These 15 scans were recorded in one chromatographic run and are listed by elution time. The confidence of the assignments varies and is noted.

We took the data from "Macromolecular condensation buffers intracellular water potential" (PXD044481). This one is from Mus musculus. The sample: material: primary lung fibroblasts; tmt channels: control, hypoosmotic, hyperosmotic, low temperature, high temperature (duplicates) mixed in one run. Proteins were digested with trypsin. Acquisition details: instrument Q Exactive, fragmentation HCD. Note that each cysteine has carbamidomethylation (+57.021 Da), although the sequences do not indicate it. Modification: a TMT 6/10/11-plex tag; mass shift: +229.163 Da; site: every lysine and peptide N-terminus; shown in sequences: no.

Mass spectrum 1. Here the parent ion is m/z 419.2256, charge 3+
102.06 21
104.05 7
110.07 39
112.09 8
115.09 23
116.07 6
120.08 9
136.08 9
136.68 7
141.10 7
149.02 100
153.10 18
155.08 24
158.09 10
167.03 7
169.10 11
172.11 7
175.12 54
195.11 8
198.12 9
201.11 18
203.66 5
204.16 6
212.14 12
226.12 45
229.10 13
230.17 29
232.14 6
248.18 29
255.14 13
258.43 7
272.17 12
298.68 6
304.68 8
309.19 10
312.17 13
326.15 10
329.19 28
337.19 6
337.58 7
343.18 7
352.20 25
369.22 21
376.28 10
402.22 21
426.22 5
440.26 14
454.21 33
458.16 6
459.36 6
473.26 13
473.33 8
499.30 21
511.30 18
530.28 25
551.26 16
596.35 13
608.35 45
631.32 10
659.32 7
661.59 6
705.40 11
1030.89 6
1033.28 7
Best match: GDAGEPGLPGR via the M+1 peak
Estimated confidence: 99%
Ion assignments: 102.06 [Imm-E] | 112.09 [Imm-R-17] | 158.09 [y1-17] | 175.12 [y1] | 230.17 [intact tag] | 232.14 [y2] | 298.68 [y6^2+] | 312.17 [y3-17] | 329.19 [y3] | 402.22 [b2] | 473.26 [b3] | 499.30 [y5] | 530.28 [b4] | 596.35 [y6] | 631.32 [a5] | 659.32 [b5]

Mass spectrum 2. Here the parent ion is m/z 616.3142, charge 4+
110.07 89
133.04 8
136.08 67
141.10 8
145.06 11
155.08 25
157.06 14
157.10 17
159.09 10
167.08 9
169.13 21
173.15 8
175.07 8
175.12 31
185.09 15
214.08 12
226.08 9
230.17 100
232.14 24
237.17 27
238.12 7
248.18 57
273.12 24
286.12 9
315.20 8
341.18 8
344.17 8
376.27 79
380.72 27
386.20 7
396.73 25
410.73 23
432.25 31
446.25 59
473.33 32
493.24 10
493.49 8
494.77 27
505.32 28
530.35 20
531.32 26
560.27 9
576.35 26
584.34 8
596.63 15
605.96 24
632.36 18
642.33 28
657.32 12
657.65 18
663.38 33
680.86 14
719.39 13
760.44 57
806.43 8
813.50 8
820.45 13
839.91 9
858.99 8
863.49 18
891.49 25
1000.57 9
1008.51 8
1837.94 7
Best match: MAVTSSSGGSSGSSSSIPSAEK via the M+3 peak
Estimated confidence: 90%
Ion assignments: 230.17 [intact tag] | 376.27 [y1] | 380.72 [y5^2+] | 432.25 [b2] | 505.32 [y2] | 531.32 [b3] | 576.35 [y3] | 632.36 [b4] | 663.38 [y4] | 719.39 [b5] | 760.44 [y5] | 806.43 [b6]

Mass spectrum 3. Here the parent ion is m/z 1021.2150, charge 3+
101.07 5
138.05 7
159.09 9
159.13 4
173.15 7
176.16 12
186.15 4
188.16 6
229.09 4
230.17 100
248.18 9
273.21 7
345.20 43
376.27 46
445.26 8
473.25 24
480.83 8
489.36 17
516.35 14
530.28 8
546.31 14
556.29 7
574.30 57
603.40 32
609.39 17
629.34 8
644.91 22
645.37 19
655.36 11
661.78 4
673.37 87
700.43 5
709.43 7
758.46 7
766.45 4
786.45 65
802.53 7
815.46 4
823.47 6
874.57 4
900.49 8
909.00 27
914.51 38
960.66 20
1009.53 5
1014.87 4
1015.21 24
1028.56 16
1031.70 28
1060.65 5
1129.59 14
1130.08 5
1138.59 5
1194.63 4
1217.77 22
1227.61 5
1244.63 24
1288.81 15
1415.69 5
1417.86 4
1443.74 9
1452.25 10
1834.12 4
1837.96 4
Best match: DQTVIQNTDGNNNEAWAKNLK via the M+1 peak
Estimated confidence: 99%
Ion assignments: 101.07 [Imm-Q] | 159.09 [Imm-W] | 229.09 [internal-NN] | 230.17 [intact tag] | 345.20 [b1] | 376.27 [y1] | 445.26 [a2] | 473.25 [b2] | 480.83 [y4^2+] | 489.36 [y2] | 516.35 [y5^2+] | 546.31 [a3] | 556.29 [b3-18] | 574.30 [b3] | 603.40 [y3] | 609.39 [y6^2+] | 644.91 [y7^2+] | 655.36 [b4-18] | 673.37 [b4] | 700.43 [y8-18^2+] | 709.43 [y8^2+] | 758.46 [a5] | 766.45 [y9^2+] | 786.45 [b5] | 823.47 [y10^2+] | 900.49 [y12-17^2+] | 909.00 [y12^2+] | 914.51 [b6] | 960.66 [y4] | 1014.87 [p-18^3+] | 1015.21 [p-17^3+] | 1028.56 [b7] | 1031.70 [y5] | 1194.63 [y17^2+] | 1217.77 [y6] | 1227.61 [b9-17] | 1244.63 [b9] | 1288.81 [y7] | 1415.69 [b11] | 1417.86 [y8]

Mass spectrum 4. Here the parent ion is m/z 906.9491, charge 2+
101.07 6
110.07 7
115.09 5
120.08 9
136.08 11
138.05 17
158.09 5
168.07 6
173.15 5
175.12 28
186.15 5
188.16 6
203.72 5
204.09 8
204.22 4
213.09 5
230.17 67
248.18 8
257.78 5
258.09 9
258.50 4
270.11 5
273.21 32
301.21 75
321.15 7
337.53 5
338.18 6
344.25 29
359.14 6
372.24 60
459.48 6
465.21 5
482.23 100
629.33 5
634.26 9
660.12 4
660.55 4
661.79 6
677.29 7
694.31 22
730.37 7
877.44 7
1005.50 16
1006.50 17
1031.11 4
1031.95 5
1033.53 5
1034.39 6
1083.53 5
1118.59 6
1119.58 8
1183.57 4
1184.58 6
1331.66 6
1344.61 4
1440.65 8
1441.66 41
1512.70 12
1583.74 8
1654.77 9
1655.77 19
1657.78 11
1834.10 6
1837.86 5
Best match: AAPCTFQIPDGSYR via the M+1 peak
Estimated confidence: 99%
Ion assignments: 101.07 [Imm-Q] | 120.08 [Imm-F] | 136.08 [Imm-Y] | 158.09 [y1-17] | 175.12 [y1] | 213.09 [internal-PD] | 230.17 [intact tag] | 258.09 [internal-PC] | 270.11 [internal-PDG] | 273.21 [a1] | 301.21 [b1] | 321.15 [y2-17] | 338.18 [y2] | 344.25 [a2] | 359.14 [internal-PCT] | 372.24 [b2] | 465.21 [y4-17] | 482.23 [y4] | 629.33 [b4] | 634.26 [internal-PCTFQ] | 677.29 [y6-17] | 694.31 [y6] | 730.37 [b5] | 877.44 [b6] | 1005.50 [b7] | 1006.50 [b7 isotope] | 1118.59 [b8] | 1119.58 [b8 isotope] | 1183.57 [y10] | 1184.58 [y10 isotope] | 1440.65 [y12] | 1441.66 [y12 isotope]

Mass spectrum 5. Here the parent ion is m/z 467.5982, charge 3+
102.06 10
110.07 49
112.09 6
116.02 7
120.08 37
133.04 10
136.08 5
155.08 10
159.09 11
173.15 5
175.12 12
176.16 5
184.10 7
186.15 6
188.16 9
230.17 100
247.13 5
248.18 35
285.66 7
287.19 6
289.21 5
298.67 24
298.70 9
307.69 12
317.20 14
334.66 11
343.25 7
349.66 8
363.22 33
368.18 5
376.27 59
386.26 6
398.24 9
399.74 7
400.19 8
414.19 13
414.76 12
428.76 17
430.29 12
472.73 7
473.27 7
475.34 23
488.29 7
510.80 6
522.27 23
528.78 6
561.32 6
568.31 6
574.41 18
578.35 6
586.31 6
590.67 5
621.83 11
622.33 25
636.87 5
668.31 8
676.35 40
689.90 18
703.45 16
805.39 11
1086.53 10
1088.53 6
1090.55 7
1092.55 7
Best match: SLMDEVVK and a sodium ion in place of a proton (+21.982 Da), position not fixed by the fragments
Estimated confidence: 90%
Ion assignments: 230.17 [intact tag] | 289.21 [a1] | 317.20 [b1] | 363.22 [y4^2+] | 376.27 [y1] | 430.29 [b2] | 475.34 [y2] | 561.32 [b3] | 574.41 [y3] | 676.35 [b4]

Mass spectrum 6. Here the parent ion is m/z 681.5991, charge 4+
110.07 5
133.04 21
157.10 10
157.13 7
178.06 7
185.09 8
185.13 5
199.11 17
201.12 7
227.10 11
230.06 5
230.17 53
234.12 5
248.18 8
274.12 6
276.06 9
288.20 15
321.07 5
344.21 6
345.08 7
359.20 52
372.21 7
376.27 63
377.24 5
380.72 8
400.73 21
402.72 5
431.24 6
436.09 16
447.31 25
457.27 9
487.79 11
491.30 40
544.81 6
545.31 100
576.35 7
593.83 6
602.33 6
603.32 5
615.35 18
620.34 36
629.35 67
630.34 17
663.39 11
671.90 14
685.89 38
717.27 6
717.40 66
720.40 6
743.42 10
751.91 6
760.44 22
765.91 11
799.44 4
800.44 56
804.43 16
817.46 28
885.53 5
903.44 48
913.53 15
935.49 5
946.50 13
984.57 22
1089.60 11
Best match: NSWKDPALCCDLSPEDK via the M+1 peak
Estimated confidence: 99%
Ion assignments: 133.04 [Imm-C(cam)] | 157.10 [internal-SP-28] | 157.13 [internal-AL-28] | 185.09 [internal-SP] | 185.13 [internal-AL] | 199.11 [internal-PE-28] | 201.12 [internal-LS] | 227.10 [internal-PE] | 230.17 [intact tag] | 274.12 [internal-LC] | 276.06 [internal-CD] | 321.07 [internal-CC] | 344.21 [b1] | 359.20 [y4^2+] | 376.27 [y1] | 402.72 [y5^2+] | 431.24 [b2] | 436.09 [internal-CCD] | 487.79 [b4^2+] | 491.30 [y2] | 545.31 [b5^2+] | 593.83 [b6^2+] | 602.33 [y3-18] | 620.34 [y3] | 629.35 [b7^2+] | 685.89 [b8^2+] | 717.27 [internal-PALCCD] | 717.40 [y4] | 765.91 [b9^2+] | 804.43 [y5] | 903.44 [b11^2+] | 1089.60 [b5]

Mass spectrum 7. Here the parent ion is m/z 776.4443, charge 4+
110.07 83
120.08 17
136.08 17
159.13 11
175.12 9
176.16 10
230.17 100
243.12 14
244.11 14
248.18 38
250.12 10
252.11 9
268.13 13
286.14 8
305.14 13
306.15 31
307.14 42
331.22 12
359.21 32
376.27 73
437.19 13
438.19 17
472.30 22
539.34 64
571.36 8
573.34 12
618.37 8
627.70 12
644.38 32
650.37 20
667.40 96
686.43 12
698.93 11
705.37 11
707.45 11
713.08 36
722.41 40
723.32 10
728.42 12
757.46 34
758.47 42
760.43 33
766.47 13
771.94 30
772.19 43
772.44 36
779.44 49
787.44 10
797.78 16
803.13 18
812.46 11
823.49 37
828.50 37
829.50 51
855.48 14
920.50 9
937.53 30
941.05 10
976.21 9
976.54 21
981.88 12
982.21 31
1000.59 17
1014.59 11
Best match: ELVSELKRPPLCFHNGVQYK via the M+1 peak
Estimated confidence: 99%
Ion assignments: 110.07 [Imm-H] | 120.08 [Imm-F] | 136.08 [Imm-Y] | 230.17 [intact tag] | 252.11 [internal-HN] | 331.22 [a1] | 359.21 [b1] | 376.27 [y1] | 472.30 [b2] | 539.34 [y2] | 571.36 [b3] | 627.70 [b12^3+] | 650.37 [y3-17] | 667.40 [y3] | 698.93 [b8-17^2+] | 707.45 [b8^2+] | 722.41 [b14^3+] | 760.43 [b15^3+] | 766.47 [y4] | 771.94 [p-17^4+] | 772.19 [p-17^4+ isotope] | 772.44 [y15^3+] | 779.44 [b16^3+] | 787.44 [b5] | 812.46 [b17^3+] | 823.49 [y5] | 920.50 [y6-17] | 937.53 [y6] | 941.05 [b12^2+] | 1014.59 [b13^2+]

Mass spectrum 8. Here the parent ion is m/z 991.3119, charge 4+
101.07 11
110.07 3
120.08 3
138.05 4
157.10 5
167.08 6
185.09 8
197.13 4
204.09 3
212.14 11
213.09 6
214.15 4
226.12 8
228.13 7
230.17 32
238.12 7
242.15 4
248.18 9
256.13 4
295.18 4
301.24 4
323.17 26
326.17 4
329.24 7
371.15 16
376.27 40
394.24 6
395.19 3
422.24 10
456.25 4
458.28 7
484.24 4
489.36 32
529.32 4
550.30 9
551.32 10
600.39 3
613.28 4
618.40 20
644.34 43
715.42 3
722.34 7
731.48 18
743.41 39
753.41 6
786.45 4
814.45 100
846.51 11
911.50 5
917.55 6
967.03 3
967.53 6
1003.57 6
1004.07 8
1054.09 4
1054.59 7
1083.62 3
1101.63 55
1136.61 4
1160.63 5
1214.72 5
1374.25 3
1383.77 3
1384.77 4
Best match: VEADVAPPQVQGDLKTPDLSVQLPSADLELK via the M+2 peak
Estimated confidence: 95%
Ion assignments: 101.07 [Imm-Q] | 157.10 [internal-PS-28] | 167.08 [internal-PS-18] | 185.09 [internal-PS] | 213.09 [internal-PD] | 214.15 [internal-QL-28] | 226.12 [internal-PQ] | 228.13 [internal-QV] | 230.17 [intact tag] | 238.12 [internal-PSA-18] | 242.15 [internal-QL] | 256.13 [internal-PSA] | 301.24 [a1] | 323.17 [internal-PPQ] | 326.17 [internal-PDL] | 329.24 [b1] | 371.15 [internal-PSAD] | 376.27 [y1] | 422.24 [internal-PPQV] | 458.28 [b2] | 484.24 [internal-PSADL] | 489.36 [y2] | 529.32 [b3] | 550.30 [internal-PPQVQ] | 551.32 [y8^2+] | 600.39 [y3-18] | 613.28 [internal-PSADLE] | 618.40 [y3] | 644.34 [b4] | 715.42 [a5] | 731.48 [y4] | 743.41 [b5] | 786.45 [a6] | 814.45 [b6] | 846.51 [y5] | 911.50 [b7] | 917.55 [y6] | 1003.57 [b15^2+] | 1004.07 [b15^2+ isotope] | 1054.09 [b16^2+] | 1054.59 [b16^2+ isotope] | 1083.62 [y8-18] | 1101.63 [y8] | 1136.61 [b9] | 1214.72 [y9]

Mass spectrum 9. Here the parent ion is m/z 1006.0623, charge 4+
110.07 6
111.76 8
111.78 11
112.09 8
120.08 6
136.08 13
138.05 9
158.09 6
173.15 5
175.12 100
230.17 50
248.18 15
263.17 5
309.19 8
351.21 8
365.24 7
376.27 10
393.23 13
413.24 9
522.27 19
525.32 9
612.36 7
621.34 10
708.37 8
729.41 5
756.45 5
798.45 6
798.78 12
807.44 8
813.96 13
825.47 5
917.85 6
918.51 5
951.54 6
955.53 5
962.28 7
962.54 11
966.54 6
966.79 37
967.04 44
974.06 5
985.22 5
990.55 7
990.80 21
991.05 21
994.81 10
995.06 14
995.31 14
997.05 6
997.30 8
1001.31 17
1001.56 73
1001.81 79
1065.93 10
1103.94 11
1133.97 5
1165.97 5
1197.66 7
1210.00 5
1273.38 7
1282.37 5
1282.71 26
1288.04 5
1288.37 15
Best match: YEVSVYALKDTLTSRPAQGVITTLENVSPPRR via the M+2 peak
Estimated confidence: 75%
Other contenders: YEVSVYALKDTLTSRPAQ(deam)GVITTLENVSPPRR via the M+1 peak (10%)
Ion assignments under the best match: 112.09 [Imm-R-17] | 136.08 [Imm-Y] | 158.09 [y1-17] | 175.12 [y1] | 230.17 [intact tag] | 263.17 [y4^2+] | 351.21 [internal-PPR] | 365.24 [a1] | 393.23 [b1] | 413.24 [y7^2+] | 522.27 [b2] | 525.32 [y4] | 612.36 [y5] | 621.34 [b3] | 708.37 [b4] | 756.45 [b9^2+] | 798.45 [y22^3+] | 798.78 [y22^3+ isotope] | 807.44 [b5] | 813.96 [b10^2+] | 825.47 [y7] | 962.54 [b13-18^2+] | 1001.31 [p-17^4+] | 1001.56 [p-17^4+ isotope] | 1001.81 [p-17^4+ 2nd isotope] | 1282.37 [b31^3+] | 1282.71 [b31^3+ isotope]

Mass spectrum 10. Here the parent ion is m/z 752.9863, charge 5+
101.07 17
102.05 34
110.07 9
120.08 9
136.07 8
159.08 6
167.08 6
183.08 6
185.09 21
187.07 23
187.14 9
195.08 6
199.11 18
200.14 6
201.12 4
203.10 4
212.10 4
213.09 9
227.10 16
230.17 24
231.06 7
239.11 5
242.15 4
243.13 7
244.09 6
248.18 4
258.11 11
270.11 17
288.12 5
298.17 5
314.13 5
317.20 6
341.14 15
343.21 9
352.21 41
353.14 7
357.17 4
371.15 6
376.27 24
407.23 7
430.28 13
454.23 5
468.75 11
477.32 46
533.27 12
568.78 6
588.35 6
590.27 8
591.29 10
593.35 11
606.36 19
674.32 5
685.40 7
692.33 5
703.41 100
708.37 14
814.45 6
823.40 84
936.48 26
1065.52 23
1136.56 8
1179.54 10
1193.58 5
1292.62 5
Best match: SLYDDIEAGETTLPGDAIHTMIENLQPETK via the M+1 peak
Estimated confidence: 85%
Other contenders: anything else (15%)
Ion assignments: 101.07 [Imm-Q] | 102.05 [Imm-E] | 110.07 [Imm-H] | 136.07 [Imm-Y] | 159.08 [internal-GE-28] | 185.09 [internal-TT-18] | 187.07 [internal-GE] | 199.11 [internal-PE-28] | 203.10 [internal-TT] | 227.10 [internal-PE] | 230.17 [intact tag] | 231.06 [internal-DD] | 239.11 [internal-HT] | 242.15 [internal-LQ] | 243.13 [internal-IE] | 244.09 [internal-EN] | 258.11 [internal-EAG] | 270.11 [internal-PGD] | 288.12 [internal-GET] | 317.20 [b1] | 341.14 [internal-PGDA] | 343.21 [y4-18^2+] | 352.21 [y4^2+] | 357.17 [internal-IEN] | 376.27 [y1] | 407.23 [y5-18^2+] | 430.28 [b2] | 454.23 [internal-PGDAI] | 477.32 [y2] | 588.35 [y3-18] | 591.29 [internal-PGDAIH] | 593.35 [b3] | 606.36 [y3] | 685.40 [y4-18] | 703.41 [y4] | 708.37 [b4] | 814.45 [y5-17] | 823.40 [b5] | 936.48 [b6] | 1065.52 [b7] | 1136.56 [b8] | 1193.58 [b9]

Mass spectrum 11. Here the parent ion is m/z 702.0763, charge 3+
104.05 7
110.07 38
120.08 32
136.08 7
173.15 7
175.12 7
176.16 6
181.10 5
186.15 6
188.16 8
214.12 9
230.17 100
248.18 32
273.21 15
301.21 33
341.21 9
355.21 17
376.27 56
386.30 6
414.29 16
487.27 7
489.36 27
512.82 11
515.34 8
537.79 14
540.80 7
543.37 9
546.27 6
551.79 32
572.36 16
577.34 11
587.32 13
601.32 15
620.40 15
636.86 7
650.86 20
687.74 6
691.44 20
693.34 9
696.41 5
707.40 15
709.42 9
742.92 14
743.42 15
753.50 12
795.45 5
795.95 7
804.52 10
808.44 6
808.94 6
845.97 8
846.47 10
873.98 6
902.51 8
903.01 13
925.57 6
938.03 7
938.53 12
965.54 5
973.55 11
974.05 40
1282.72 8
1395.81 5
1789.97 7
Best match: ALTGHLEEVVLAMLK and a sodium ion in place of a proton (+21.982 Da), position not fixed by the fragments
Estimated confidence: 90%
Ion assignments: 104.05 [Imm-M] | 110.07 [Imm-H] | 230.17 [intact tag] | 273.21 [a1] | 301.21 [b1] | 355.21 [b5^2+] | 376.27 [y1] | 386.30 [a2] | 414.29 [b2] | 489.36 [y2] | 515.34 [b3] | 551.79 [b8^2+] | 572.36 [b4] | 577.34 [y8^2+] | 601.32 [b9^2+] | 620.40 [y3] | 650.86 [b10^2+] | 691.44 [y4] | 696.41 [p-17^3+] | 707.40 [b11^2+] | 709.42 [b5] | 742.92 [b12^2+] | 743.42 [b12^2+ isotope] | 795.45 [y12^2+] | 795.95 [y12^2+ isotope] | 804.52 [y5] | 808.44 [b13^2+] | 808.94 [b13^2+ isotope] | 845.97 [y13^2+] | 846.47 [y13^2+ isotope] | 902.51 [y14^2+] | 903.01 [y14^2+ isotope] | 1282.72 [y9] | 1395.81 [y10]

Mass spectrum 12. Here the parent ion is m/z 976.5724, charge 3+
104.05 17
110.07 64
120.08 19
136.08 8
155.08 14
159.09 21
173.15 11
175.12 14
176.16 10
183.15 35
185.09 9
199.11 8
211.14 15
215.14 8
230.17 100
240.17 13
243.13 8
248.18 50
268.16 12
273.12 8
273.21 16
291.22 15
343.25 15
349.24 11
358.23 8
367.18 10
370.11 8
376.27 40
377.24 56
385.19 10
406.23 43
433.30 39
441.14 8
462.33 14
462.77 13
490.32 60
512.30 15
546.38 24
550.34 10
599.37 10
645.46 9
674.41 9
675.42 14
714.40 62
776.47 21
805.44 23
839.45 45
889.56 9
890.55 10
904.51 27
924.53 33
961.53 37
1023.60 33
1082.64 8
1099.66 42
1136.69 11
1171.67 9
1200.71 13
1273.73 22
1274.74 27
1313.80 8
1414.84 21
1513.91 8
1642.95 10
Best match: FIPSMVGPILEVTLTPEVELRK via the M+1 peak
Estimated confidence: 99%
Ion assignments: 104.05 [Imm-M] | 120.08 [Imm-F] | 230.17 [intact tag] | 268.16 [internal-GPI] | 349.24 [a1] | 376.27 [y1] | 377.24 [b1] | 385.19 [internal-MVGP] | 462.33 [a2] | 490.32 [b2] | 550.34 [y7^2+] | 645.46 [y3] | 674.41 [b4] | 805.44 [b5] | 904.51 [b6] | 961.53 [b7] | 1082.64 [y7-17] | 1099.66 [y7] | 1171.67 [b9] | 1200.71 [y8] | 1313.80 [y9] | 1414.84 [y10] | 1513.91 [y11] | 1642.95 [y12]

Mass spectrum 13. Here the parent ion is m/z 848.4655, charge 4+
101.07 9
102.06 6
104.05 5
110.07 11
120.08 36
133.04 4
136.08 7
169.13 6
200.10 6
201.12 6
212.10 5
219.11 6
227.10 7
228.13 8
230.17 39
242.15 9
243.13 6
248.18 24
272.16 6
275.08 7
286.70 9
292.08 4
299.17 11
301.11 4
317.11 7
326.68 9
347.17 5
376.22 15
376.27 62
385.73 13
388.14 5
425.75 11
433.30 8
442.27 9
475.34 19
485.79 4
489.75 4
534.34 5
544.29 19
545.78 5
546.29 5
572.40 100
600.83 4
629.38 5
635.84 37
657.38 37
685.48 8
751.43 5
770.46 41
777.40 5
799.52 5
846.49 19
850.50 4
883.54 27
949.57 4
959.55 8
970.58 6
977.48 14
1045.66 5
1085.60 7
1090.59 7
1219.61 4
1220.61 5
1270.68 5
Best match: GEQILLSDNAASLAVQAFLQMCNLPVK via the M+2 peak
Estimated confidence: 98%
Ion assignments: 101.07 [Imm-Q] | 102.06 [Imm-E] | 104.05 [Imm-M] | 120.08 [Imm-F] | 133.04 [Imm-C(cam)] | 200.10 [internal-QA] | 201.12 [internal-LS] | 219.11 [internal-AF] | 228.13 [internal-VQ] | 230.17 [intact tag] | 242.15 [internal-QI] | 272.16 [internal-ASL] | 275.08 [internal-CN] | 286.70 [y3^2+] | 292.08 [internal-MC] | 299.17 [internal-AVQ] | 301.11 [internal-DNA] | 317.11 [internal-SDN] | 347.17 [internal-QAF] | 376.27 [y1] | 388.14 [internal-SDNA] | 475.34 [y2] | 544.29 [b3] | 572.40 [y3] | 629.38 [a4] | 657.38 [b4] | 685.48 [y4] | 770.46 [b5] | 799.52 [y5] | 883.54 [b6] | 959.55 [y6] | 970.58 [b7] | 1085.60 [b8] | 1090.59 [y7] | 1270.68 [b10]

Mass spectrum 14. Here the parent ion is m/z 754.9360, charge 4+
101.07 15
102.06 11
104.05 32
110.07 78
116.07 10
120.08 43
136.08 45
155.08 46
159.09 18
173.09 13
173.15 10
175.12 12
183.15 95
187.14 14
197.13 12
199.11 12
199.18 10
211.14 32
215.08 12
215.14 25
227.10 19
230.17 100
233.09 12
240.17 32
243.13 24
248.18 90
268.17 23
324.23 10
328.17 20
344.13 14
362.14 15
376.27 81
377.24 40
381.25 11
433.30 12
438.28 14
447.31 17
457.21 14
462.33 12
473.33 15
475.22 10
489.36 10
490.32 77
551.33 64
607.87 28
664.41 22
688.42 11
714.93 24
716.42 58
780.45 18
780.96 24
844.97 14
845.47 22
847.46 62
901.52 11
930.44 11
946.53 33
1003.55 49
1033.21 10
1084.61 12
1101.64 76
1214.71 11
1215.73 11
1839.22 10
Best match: FIPEMVGPILEMTLIPETELRK via the M+2 peak
Estimated confidence: 99%
Ion assignments: 102.06 [Imm-E] | 104.05 [Imm-M] | 120.08 [Imm-F] | 155.08 [internal-GP] | 183.15 [internal-IP-28] | 187.14 [internal-TL-28] | 197.13 [internal-TL-18] | 199.11 [internal-PE-28] | 211.14 [internal-IP] | 215.08 [internal-MT-18] | 215.14 [internal-TL] | 227.10 [internal-PE] | 230.17 [intact tag] | 233.09 [internal-MT] | 243.13 [internal-LE] | 268.17 [internal-GPI] | 324.23 [internal-PIL] | 344.13 [internal-EMT-18] | 362.14 [internal-EMT] | 376.27 [y1] | 377.24 [b1] | 381.25 [internal-GPIL] | 438.28 [y5^2+] | 457.21 [internal-PEMV] | 462.33 [a2] | 475.22 [internal-LEMT] | 490.32 [b2] | 551.33 [y7^2+] | 607.87 [y8^2+] | 664.41 [y9^2+] | 688.42 [a4] | 714.93 [y10^2+] | 716.42 [b4] | 780.45 [y11^2+] | 780.96 [y11^2+ isotope] | 844.97 [y12^2+] | 845.47 [y12^2+ isotope] | 847.46 [b5] | 901.52 [y13^2+] | 946.53 [b6] | 1003.55 [b7] | 1101.64 [y7]

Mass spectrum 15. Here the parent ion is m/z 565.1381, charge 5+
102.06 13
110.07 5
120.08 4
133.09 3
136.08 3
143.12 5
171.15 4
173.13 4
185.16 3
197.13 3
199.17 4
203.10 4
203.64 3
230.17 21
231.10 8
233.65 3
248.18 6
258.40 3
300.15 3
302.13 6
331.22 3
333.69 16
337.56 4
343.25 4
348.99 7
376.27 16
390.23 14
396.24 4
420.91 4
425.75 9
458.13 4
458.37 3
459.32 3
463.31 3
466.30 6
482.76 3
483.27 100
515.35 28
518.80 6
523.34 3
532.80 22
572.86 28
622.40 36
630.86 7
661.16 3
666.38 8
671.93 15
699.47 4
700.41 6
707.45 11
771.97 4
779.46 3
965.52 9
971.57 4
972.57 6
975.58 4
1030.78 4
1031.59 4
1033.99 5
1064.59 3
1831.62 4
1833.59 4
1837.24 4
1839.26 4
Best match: VHAELADVLTEAVVDSILAIRK via the M+1 peak
Estimated confidence: 99%
Ion assignments: 102.06 [Imm-E] | 110.07 [Imm-H] | 203.10 [internal-TE-28] | 230.17 [intact tag] | 231.10 [internal-TE] | 233.65 [b2^2+] | 300.15 [internal-LAD] | 302.13 [internal-TEA] | 333.69 [b4^2+] | 376.27 [y1] | 390.23 [b5^2+] | 425.75 [b6^2+] | 466.30 [b2] | 483.27 [b7^2+] | 515.35 [y7^2+] | 532.80 [b8^2+] | 572.86 [y8^2+] | 622.40 [y9^2+] | 630.86 [b10-18^2+] | 666.38 [b4] | 671.93 [y10^2+] | 699.47 [y4-17] | 707.45 [y11^2+] | 771.97 [y12^2+] | 779.46 [b5] | 965.52 [b7] | 1064.59 [b8]